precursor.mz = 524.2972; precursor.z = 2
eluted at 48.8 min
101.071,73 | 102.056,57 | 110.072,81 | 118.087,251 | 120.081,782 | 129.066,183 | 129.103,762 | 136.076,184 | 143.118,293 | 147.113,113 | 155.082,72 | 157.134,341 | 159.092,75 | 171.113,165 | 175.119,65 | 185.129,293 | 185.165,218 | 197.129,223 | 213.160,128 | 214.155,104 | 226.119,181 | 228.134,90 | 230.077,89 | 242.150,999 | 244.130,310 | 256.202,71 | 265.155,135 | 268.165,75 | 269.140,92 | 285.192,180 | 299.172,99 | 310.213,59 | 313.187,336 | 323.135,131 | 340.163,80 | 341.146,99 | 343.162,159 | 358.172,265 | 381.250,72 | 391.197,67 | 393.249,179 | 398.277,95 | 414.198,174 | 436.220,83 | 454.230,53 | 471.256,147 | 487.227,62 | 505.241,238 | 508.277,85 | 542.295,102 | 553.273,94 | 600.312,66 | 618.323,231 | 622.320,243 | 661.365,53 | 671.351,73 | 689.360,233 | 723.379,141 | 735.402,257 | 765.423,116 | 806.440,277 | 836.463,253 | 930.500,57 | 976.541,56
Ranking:
* AGLALNDKFV	very strong
Modified residues: none; Elemental formula: C48H78N12O14; Calculated mass: 1046.5760 Da; Precursor mass error: +3.6 ppm; Explained intensity: 48%; Cleavages seen: 9 of 9; Neutral mass: 1046.580 Da; Termini: one end was not made by the enzyme; Order not fixed by the main ion series: none
Peaks accounted for: [(101.071, "a2"), (118.087, "y1"), (120.081, "immonium F"), (129.066, "b2"), (214.155, "a3"), (242.150, "b3"), (265.155, "y2"), (285.192, "a4"), (299.172, "internal ALN"), (313.187, "b4"), (343.162, "internal LND"), (358.172, "internal NDK"), (391.197, "internal DKF"), (393.249, "y3"), (414.198, "internal ALND"), (471.256, "internal LNDK"), (505.241, "internal NDKF"), (508.277, "y4"), (622.320, "y5"), (735.402, "y6"), (765.423, "b8-H2O"), (806.440, "y7"), (930.500, "b9"), (976.541, "y9")]

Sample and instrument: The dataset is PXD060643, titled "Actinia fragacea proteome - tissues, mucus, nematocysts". Sample from Actinia fragacea. Sample conditions: extract: SDT buffer protein extract, trypsin digest. Digestion was done with trypsin. Instrument: Q Exactive HF, HCD.